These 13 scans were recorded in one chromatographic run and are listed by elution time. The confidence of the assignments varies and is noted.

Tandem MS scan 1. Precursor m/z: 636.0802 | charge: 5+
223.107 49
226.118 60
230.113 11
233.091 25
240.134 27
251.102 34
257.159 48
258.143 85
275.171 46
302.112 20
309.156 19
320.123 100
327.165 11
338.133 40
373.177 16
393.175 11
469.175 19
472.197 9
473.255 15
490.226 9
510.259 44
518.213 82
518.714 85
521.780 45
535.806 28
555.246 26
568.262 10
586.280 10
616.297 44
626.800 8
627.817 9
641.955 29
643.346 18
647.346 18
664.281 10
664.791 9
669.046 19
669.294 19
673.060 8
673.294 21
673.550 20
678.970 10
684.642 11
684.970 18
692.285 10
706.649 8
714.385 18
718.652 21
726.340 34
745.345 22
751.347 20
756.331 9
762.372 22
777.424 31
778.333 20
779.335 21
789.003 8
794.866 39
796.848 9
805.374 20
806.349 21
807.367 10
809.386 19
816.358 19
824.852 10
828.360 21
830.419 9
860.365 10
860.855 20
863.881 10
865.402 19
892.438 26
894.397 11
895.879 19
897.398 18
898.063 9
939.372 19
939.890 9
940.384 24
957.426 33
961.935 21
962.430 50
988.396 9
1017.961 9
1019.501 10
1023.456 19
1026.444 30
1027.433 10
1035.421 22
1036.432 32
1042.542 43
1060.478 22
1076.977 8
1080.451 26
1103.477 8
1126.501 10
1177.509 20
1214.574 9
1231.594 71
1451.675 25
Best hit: YSSMPQTNNTEGYNHGYPDEKDRTDQK via the M+1 peak (prob. 90%)
Mods: none; Explained intensity: 41%
Interpreted peaks: a2 = 223.107; b2-H2O = 233.091; b2 = 251.102; y2-H2O = 257.159; y2-NH3 = 258.143; y2 = 275.171; internal PQT-H2O = 309.156; b3-H2O = 320.123; internal PQT = 327.165; b3 = 338.133; b4 = 469.175; y8++ = 510.259; y14+++ = 568.262; y10++ = 616.297; y5 = 647.346; y17+++ = 684.642; y17+++ 13C = 684.970; y12++ = 726.340; y6-NH3 = 745.345; y19+++ = 756.331; y6 = 762.372; y13++ = 794.866; y16++ = 961.935; y16++ 13C = 962.430; y8 = 1019.501; y17++ = 1026.444; y18++ = 1076.977; y10-NH3 = 1214.574; y10 = 1231.594; y12 = 1451.675

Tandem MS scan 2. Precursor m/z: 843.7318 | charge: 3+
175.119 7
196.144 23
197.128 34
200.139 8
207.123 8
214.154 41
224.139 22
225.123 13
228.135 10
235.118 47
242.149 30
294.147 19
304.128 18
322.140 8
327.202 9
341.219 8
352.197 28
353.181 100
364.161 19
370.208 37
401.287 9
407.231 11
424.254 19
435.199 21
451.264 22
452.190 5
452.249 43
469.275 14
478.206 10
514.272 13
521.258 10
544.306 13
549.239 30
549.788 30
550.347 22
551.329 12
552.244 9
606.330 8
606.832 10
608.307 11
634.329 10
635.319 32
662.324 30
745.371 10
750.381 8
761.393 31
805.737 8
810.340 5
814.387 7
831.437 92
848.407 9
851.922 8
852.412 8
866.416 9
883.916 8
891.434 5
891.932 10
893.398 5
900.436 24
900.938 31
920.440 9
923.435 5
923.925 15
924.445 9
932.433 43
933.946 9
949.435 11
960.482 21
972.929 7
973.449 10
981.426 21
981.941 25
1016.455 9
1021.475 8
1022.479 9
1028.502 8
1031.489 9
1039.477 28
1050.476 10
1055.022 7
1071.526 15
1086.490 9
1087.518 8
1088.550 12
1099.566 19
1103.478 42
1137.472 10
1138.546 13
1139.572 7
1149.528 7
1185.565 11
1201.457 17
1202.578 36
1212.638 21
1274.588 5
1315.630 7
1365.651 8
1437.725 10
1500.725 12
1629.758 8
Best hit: QLQVVPHEGGALVSSDS(+79.97)HSNLM(+15.99)K (prob. 85%); alternatively QLQVVPHEGGALVSS(+79.97)DSHSNLM(+15.99)K (prob. 10%)
Too few site-determining ions to place the modification firmly.
Mods: phosphorylation on S17 and oxidation on M22; Precursor mass error: +0.2 ppm; Explained intensity: 52%
Interpreted peaks, assuming the first: internal VP = 197.128; internal QV-CO = 200.139; internal PH-CO = 207.123; a2 = 214.154; b2-H2O = 224.139; b2-NH3 = 225.123; internal QV = 228.135; internal PH = 235.118; b2 = 242.149; y2 = 294.147; internal QVV = 327.202; internal LQV = 341.219; b3-H2O = 352.197; b3-NH3 = 353.181; internal PHE = 364.161; b3 = 370.208; y3 = 407.231; internal QVVP = 424.254; b4-H2O = 451.264; b4-NH3 = 452.249; b4 = 469.275; internal PHEGG = 478.206; b10-H2O++ = 514.272; y5-CH4SO = 544.306; internal PHEGGA = 549.239; b11-H2O++ = 549.788; y10-H3PO4++ = 552.244; b12-H2O++ = 606.330; b12-H2O++ 13C = 606.832; y5 = 608.307; y6 = 745.371; y7-H3PO4 = 814.387; b17-H2O++ = 883.916; y18-H3PO4++ = 932.433; y18++ = 981.426; y9-H3PO4 = 1016.455; b10-NH3 = 1028.502; y10-H3PO4 = 1103.478; y10 = 1201.457; b12-NH3 = 1212.638; y12-H3PO4 = 1315.630; y15-H3PO4 = 1500.725; y16-H3PO4 = 1629.758

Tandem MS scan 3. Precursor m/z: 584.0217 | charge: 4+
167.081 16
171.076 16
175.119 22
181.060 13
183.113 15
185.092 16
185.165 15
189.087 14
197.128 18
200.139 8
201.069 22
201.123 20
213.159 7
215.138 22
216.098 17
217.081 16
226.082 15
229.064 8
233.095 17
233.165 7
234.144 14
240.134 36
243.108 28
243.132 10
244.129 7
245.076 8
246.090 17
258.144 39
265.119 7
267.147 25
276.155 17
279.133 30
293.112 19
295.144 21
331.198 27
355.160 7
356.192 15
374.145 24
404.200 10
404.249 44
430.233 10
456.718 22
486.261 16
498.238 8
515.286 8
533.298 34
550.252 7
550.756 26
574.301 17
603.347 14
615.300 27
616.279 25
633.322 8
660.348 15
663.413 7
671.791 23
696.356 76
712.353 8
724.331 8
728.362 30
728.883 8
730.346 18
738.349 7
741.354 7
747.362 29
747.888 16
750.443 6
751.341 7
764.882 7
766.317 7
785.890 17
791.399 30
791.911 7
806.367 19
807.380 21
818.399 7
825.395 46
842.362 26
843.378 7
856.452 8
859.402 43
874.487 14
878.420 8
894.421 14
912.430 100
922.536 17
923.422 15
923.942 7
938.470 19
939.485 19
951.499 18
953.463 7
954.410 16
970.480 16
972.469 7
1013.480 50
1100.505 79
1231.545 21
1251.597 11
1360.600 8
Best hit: MNQIKDEIEMSTSEYEKEK via the M+1 peak (prob. 99%)
Mods: none; Explained intensity: 55%
Interpreted peaks: internal ST-H2O = 171.076; internal ST = 189.087; internal EI-CO = 215.138; internal SE = 217.081; b2-NH3 = 229.064; internal NQ = 243.108; internal EI = 243.132; internal KD = 244.129; internal DE = 245.076; b2 = 246.090; y2-H2O = 258.144; internal EY-CO = 265.119; y4++ = 267.147; y2 = 276.155; internal EY = 293.112; internal NQI = 356.192; b3 = 374.145; y6-H2O++ = 404.200; y3 = 404.249; y7++ = 456.718; y8-H2O++ = 498.238; y4-H2O = 515.286; y4 = 533.298; internal EYEK = 550.252; y9++ = 550.756; y10++ = 616.279; y11-H2O++ = 671.791; y5 = 696.356; b6-H2O = 712.353; b6 = 730.346; y6-H2O = 807.380; y6 = 825.395; b7-NH3 = 842.362; b7 = 859.402; y7-H2O = 894.421; y7 = 912.430; y15++ = 923.422; b8 = 972.469; y8 = 1013.480; y9 = 1100.505; y10 = 1231.545; y11 = 1360.600

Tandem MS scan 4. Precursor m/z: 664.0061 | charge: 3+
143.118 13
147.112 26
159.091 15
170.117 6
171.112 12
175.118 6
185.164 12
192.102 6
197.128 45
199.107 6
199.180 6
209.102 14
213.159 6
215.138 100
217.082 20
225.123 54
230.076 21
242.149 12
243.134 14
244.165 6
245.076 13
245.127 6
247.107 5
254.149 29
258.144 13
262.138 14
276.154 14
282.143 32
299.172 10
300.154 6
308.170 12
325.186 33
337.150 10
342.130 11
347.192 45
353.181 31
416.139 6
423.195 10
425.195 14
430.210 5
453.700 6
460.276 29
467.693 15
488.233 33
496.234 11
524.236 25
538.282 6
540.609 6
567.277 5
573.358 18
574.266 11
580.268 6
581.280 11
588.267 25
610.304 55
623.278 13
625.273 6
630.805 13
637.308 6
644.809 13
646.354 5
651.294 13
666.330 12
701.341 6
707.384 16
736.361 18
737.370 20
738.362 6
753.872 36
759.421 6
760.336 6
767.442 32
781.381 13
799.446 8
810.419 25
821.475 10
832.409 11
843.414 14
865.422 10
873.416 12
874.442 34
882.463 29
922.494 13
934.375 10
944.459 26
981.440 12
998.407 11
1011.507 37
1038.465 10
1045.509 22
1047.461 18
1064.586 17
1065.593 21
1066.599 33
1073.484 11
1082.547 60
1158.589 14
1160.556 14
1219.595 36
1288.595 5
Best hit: ELGALGMVHAEN(+0.98)GHLIAEK (prob. 99%)
Mods: deamidation on N12; Precursor mass error: -1.3 ppm; Explained intensity: 49%
Interpreted peaks: internal LG-CO = 143.118; y1 = 147.112; internal LG = 171.112; internal HA = 209.102; a2 = 215.138; internal EN(+0.98)-CO = 217.082; b2-H2O = 225.123; internal LGA = 242.149; b2 = 243.134; internal EN(+0.98) = 245.076; y2-H2O = 258.144; y2 = 276.154; b3-H2O = 282.143; internal GALG = 299.172; b3 = 300.154; internal VHA = 308.170; y3 = 347.192; b4-H2O = 353.181; internal N(+0.98)GHL = 423.195; internal GMVH = 425.195; y4 = 460.276; y5 = 573.358; y11++ = 610.304; y14++ = 753.872; y7 = 767.442; y15++ = 810.419; y17++ = 874.442; y8 = 882.463; y9 = 1011.507; y10 = 1082.547; y11 = 1219.595

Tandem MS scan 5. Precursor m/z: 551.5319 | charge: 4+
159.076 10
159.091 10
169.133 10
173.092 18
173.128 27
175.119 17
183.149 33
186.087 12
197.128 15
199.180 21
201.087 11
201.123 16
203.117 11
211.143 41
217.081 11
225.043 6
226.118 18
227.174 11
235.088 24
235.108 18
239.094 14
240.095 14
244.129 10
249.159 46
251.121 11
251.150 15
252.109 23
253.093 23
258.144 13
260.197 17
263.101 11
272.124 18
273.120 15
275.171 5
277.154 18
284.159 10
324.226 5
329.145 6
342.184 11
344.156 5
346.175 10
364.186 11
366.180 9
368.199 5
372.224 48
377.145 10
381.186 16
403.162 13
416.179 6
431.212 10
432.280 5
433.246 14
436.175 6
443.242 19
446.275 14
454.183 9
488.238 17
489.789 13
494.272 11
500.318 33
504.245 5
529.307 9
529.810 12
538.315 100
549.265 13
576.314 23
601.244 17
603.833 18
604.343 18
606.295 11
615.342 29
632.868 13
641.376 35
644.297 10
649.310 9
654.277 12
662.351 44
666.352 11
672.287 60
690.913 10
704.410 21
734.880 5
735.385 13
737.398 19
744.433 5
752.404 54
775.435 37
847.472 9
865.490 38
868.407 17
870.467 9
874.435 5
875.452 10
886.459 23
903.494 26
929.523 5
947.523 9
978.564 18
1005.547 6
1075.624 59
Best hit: IYSANANDFMPLLHDKPQK via the M+1 peak (prob. 98%)
Mods: none; Explained intensity: 40%
Interpreted peaks: a2 = 249.159; y2-NH3 = 258.144; internal SAN = 273.120; y2 = 275.171; b2 = 277.154; internal PLL = 324.226; internal MPL = 342.184; internal SANA = 344.156; b3-H2O = 346.175; b3 = 364.186; y3 = 372.224; internal NDF = 377.145; internal HDK = 381.186; y7++ = 433.246; y8++ = 489.789; internal LHDK = 494.272; y4 = 500.318; y9-H2O++ = 529.307; y9-H2O++ 13C = 529.810; y9++ = 538.315; b5 = 549.265; internal PLLHD = 576.314; y10++ = 603.833; y5 = 615.342; internal PLLHDK = 704.410; y12++ = 734.880; y6-NH3 = 735.385; y6 = 752.404; y7-H2O = 847.472; y7 = 865.490; y8 = 978.564; y9 = 1075.624

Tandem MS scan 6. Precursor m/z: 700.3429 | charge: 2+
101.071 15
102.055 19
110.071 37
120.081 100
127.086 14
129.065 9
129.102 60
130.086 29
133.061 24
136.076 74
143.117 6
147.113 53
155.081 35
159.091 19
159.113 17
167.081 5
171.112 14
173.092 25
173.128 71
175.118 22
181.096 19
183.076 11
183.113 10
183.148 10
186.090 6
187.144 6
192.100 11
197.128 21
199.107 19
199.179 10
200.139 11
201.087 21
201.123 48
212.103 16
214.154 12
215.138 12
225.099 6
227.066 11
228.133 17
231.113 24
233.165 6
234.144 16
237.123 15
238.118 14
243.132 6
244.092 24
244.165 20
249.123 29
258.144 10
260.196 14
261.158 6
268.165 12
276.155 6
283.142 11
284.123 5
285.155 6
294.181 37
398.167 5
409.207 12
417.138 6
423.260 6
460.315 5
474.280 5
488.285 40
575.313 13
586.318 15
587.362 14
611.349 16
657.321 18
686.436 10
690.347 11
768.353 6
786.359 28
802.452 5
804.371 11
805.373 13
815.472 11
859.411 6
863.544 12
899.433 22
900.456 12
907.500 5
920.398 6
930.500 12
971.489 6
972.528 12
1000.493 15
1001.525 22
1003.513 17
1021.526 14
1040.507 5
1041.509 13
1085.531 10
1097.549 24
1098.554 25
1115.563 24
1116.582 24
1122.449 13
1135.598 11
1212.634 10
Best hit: EATPTIETFDFK via the M+1 peak (prob. 99%)
Mods: none; Explained intensity: 28%
Interpreted peaks: a1 = 102.055; Imm-F = 120.081; y1-H2O = 129.102; y1-NH3 = 130.086; y1 = 147.113; a2 = 173.092; b2-H2O = 183.076; b2 = 201.087; b3-H2O = 284.123; y2 = 294.181; y3 = 409.207; y5 = 657.321; y6-H2O = 768.353; y6 = 786.359; y8 = 1000.493; y9 = 1097.549; y9 13C = 1098.554

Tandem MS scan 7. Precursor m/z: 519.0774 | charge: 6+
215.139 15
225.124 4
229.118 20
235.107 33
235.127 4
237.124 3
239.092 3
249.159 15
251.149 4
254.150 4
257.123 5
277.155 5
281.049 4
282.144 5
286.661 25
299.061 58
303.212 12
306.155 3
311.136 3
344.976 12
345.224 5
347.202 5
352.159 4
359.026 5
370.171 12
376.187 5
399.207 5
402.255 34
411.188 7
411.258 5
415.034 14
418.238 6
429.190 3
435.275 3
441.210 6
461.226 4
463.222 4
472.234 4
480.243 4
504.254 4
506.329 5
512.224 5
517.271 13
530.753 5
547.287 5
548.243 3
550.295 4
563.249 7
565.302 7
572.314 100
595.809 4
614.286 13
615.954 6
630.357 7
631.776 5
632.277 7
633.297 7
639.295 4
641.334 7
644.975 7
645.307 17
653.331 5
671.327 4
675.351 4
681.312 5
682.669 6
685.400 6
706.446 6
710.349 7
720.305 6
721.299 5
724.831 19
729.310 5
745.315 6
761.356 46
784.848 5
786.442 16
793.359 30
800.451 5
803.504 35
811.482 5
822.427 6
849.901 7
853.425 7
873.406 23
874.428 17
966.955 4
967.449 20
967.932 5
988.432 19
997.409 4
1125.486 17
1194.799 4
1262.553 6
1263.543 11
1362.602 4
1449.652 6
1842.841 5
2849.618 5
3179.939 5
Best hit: IDFSC(+57.02)PSGQAISFIHSVHHDYYEDRK via the M+1 peak (prob. 98%)
Mods: carbamidomethylation on C5; Explained intensity: 31%
Interpreted peaks: b2 = 229.118; internal GQA = 257.123; y2 = 303.212; internal PSGQ = 370.171; b3 = 376.187; y3 = 418.238; internal PSGQA = 441.210; internal HSVH = 461.226; b4 = 463.222; y4 = 547.287; y8++ = 563.249; y14+++ = 615.954; y9++ = 631.776; y9++ 13C = 632.277; y15+++ = 644.975; y15+++ 13C = 645.307; y10++ = 681.312; y16+++ = 682.669; y5 = 710.349; b6 = 720.305; y11++ = 724.831; y12-NH3++ = 784.848; y12++ = 793.359; y13++ = 849.901; y6 = 873.406; y15++ = 966.955; y15++ 13C = 967.449; y7 = 988.432; y8 = 1125.486; y9 = 1262.553; b12 = 1263.543

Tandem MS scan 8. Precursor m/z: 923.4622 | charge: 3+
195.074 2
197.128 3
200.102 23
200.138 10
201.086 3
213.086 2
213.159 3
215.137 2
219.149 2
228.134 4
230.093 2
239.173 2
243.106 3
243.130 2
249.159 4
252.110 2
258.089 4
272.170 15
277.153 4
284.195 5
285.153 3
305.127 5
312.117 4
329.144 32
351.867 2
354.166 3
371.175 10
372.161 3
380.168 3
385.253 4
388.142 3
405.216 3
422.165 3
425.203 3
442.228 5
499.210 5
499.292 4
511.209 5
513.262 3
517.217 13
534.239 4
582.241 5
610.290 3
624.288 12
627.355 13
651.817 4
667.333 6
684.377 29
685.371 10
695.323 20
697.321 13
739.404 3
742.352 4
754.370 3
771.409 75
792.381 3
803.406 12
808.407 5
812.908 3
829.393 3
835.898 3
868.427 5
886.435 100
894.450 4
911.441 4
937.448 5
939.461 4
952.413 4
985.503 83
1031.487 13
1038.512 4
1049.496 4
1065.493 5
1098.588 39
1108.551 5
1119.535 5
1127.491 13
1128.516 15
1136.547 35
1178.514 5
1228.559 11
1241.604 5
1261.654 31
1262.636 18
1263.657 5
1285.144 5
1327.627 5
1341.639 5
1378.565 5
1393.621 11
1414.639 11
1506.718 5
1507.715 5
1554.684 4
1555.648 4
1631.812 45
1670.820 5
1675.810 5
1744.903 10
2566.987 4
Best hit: AQEIAMQNHLPC(+57.02)IYLVDSGGANLPR via the M+1 peak (prob. 99%)
Mods: carbamidomethylation on C12; Explained intensity: 66%
Interpreted peaks: b2 = 200.102; internal NL-CO = 200.138; internal LV = 213.159; internal NL = 228.134; internal PC(+57.02)-CO = 230.093; internal QN = 243.106; internal NH = 252.110; internal PC(+57.02) = 258.089; y2 = 272.170; y5-NH3++ = 277.153; b3-NH3 = 312.117; b3 = 329.144; internal LPC(+57.02) = 371.175; internal QNH = 380.168; y3 = 385.253; b4-NH3 = 425.203; b4 = 442.228; y4 = 499.292; internal MQNH = 511.209; b5 = 513.262; internal PC(+57.02)IY = 534.239; y6 = 627.355; y7 = 684.377; b12++ = 697.321; y8 = 771.409; y9-H2O = 868.427; y9 = 886.435; y10 = 985.503; y11 = 1098.588; a10 = 1108.551; b10 = 1136.547; y12 = 1261.654; b12 = 1393.621; b13 = 1506.718; b13 13C = 1507.715; y15 = 1631.812; y16 = 1744.903

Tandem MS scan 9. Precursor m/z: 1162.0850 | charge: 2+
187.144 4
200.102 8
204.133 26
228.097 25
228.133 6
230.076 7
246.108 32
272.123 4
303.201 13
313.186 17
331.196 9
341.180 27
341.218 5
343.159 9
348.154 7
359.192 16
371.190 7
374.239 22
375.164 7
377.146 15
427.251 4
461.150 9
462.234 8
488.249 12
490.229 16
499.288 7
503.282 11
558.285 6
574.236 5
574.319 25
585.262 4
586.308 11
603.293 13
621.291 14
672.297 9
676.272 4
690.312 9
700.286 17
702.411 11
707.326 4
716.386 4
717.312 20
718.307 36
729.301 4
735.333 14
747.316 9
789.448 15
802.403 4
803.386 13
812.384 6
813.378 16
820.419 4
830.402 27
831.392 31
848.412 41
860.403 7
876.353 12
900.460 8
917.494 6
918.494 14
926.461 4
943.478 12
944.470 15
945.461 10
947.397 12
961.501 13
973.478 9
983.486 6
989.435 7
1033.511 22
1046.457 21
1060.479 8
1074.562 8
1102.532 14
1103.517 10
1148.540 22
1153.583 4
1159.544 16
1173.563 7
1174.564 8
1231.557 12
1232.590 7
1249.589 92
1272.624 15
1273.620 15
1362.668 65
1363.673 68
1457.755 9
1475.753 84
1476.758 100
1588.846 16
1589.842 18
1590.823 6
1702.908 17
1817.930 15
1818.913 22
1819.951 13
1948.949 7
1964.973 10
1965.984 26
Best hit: SGTIFDNILITDDESKAEAVGK (prob. 75%)
Interpreted peaks: y2 = 204.133; b3-H2O = 228.097; internal NI = 228.133; internal DN = 230.076; b3 = 246.108; internal AEA = 272.123; y3 = 303.201; a4 = 331.196; b4-H2O = 341.180; internal NIL = 341.218; internal DNI = 343.159; b4 = 359.192; internal AEAV = 371.190; y4 = 374.239; internal FDN = 377.146; internal TDDE = 461.150; b5-H2O = 488.249; internal IFDN = 490.229; y5 = 503.282; y6 = 574.319; b6 = 621.291; y7 = 702.411; b7-H2O = 717.312; b7-NH3 = 718.307; b7 = 735.333; y8 = 789.448; a8 = 820.419; b8-H2O = 830.402; b8-NH3 = 831.392; b8 = 848.412; y17-H2O++ = 900.460; y9 = 918.494; b9-H2O = 943.478; b9-NH3 = 944.470; b9 = 961.501; y10 = 1033.511; b10 = 1074.562; y11 = 1148.540; p-NH3++ = 1153.583; y12-H2O = 1231.557; y12 = 1249.589; b12-H2O = 1272.624; b12-NH3 = 1273.620; y13 = 1362.668; y13 13C = 1363.673; y14-H2O = 1457.755; y14 = 1475.753; y14 13C = 1476.758; y15 = 1588.846; y15 13C = 1589.842; y16 = 1702.908; y17 = 1817.930; y18 = 1964.973

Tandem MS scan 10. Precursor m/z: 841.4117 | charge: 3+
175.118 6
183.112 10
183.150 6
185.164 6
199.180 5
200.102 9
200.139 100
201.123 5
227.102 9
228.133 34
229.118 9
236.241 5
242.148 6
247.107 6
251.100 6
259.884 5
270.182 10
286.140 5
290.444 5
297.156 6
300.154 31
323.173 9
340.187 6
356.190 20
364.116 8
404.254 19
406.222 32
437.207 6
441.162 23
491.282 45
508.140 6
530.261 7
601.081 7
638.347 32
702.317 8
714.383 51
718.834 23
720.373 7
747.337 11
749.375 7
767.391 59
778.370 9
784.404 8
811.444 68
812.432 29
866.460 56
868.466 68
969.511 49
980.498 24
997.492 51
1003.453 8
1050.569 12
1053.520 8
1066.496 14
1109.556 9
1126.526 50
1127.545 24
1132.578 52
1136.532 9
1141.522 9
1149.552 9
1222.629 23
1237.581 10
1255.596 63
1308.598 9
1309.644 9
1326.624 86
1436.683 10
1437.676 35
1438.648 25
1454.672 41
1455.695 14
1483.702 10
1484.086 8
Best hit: ADLMVLM(+15.99)TDVN(+0.98)GIYTGPPGQIGSR (prob. 90%)
Mods: oxidation on M7 and deamidation on N11; Precursor mass error: -2.4 ppm; Explained intensity: 25%
Interpreted peaks: y1 = 175.118; internal N(+0.98)GI = 286.140; b3 = 300.154; internal GQIG = 356.190; internal M(+15.99)TD = 364.116; y8++ = 406.222; b5 = 530.261; y7 = 714.383; y8 = 811.444; y9 = 868.466; y10 = 969.511; y11 = 1132.578

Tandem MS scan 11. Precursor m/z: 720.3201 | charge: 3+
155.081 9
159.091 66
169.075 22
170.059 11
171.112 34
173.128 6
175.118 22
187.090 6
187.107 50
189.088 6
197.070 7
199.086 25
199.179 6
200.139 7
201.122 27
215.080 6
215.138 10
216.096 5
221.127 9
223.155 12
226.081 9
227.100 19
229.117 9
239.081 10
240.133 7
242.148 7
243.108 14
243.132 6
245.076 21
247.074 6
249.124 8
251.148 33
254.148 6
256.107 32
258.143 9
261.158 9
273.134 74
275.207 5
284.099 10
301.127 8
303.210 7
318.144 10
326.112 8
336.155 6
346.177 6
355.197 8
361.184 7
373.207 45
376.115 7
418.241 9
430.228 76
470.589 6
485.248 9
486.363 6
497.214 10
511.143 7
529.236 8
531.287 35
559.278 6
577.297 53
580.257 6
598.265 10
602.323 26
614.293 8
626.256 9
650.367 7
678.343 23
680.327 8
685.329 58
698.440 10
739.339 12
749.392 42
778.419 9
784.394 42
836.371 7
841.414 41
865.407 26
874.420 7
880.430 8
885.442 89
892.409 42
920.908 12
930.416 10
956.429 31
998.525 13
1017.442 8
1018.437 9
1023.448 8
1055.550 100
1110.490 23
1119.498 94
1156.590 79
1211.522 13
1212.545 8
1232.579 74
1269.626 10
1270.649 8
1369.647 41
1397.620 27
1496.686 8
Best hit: NWEDMLHLYDYTFGPEK via the M+1 peak (prob. 75%); alternatively N(+0.98)WEDMLHLYDYTFGPEK (prob. 15%)
Deamidation and a 13C precursor both add about 1 Da.
Interpreted peaks, assuming the first: Imm-W = 159.091; y3++ = 187.107; y2-H2O = 258.143; a2 = 273.134; b2-NH3 = 284.099; b2 = 301.127; y3-H2O = 355.197; y3 = 373.207; internal EDM = 376.115; y4 = 430.228; internal DMLH = 497.214; internal HLYD = 529.236; y5-H2O = 559.278; y5 = 577.297; y6 = 678.343; y11++ = 685.329; y7 = 841.414; y15-NH3++ = 920.908; y8 = 956.429; y9 = 1119.498; y10 = 1232.579; y11 = 1369.647

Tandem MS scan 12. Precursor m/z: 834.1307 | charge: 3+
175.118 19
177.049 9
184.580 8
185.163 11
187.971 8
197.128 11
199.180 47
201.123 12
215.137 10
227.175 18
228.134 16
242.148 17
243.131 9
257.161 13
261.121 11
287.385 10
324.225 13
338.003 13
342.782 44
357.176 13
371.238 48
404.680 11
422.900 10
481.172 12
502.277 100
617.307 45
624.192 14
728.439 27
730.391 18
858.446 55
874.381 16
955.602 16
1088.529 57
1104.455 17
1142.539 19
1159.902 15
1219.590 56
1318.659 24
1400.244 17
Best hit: IIGFSPLLLQVVMTEQLDMPVR via the M+1 peak (prob. 98%)
Mods: none; Explained intensity: 68%
Interpreted peaks: y1 = 175.118; internal PV = 197.128; a2 = 199.180; b2 = 227.175; internal QV = 228.134; internal LQ = 242.148; y4-NH3++ = 243.131; y2-NH3 = 257.161; internal PLL = 324.225; internal QLD = 357.176; y3 = 371.238; y4 = 502.277; y5 = 617.307; b7 = 728.439; y6 = 730.391; y7 = 858.446; y9 = 1088.529; y10 = 1219.590; y11 = 1318.659

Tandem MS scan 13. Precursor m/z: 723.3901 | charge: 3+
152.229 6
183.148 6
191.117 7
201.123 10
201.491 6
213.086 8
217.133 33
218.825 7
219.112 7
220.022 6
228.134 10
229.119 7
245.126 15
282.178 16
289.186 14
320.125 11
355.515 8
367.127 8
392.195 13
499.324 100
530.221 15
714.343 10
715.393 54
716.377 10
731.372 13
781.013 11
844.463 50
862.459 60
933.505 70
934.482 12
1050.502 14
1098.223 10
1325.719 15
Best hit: N(+0.98)GFLNLALPFFAFSEPIAAK (prob. 85%)
Mods: deamidation on N1; Precursor mass error: +6.0 ppm; Explained intensity: 77%
Interpreted peaks: internal FA-CO = 191.117; y2-NH3 = 201.123; internal PF-CO = 217.133; internal FA = 219.112; internal LN = 228.134; internal PF = 245.126; y3 = 289.186; b3 = 320.125; internal PFF = 392.195; y5 = 499.324; b5-NH3 = 530.221; b7-NH3 = 714.343; y7 = 715.393; b7 = 731.372; b8 = 844.463; y8 = 862.459; y9 = 933.505

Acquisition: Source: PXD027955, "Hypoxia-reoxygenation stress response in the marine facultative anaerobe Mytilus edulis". The sample is from Mytilus edulis. Experimental condition: material: digestive gland mitochondria; extract: phosphoprotein enrichment; treatment: hypoxia-reoxygenation (10 min anoxia, 15 min reoxygenation). The digest was prepared with trypsin. MS used: Q Exactive.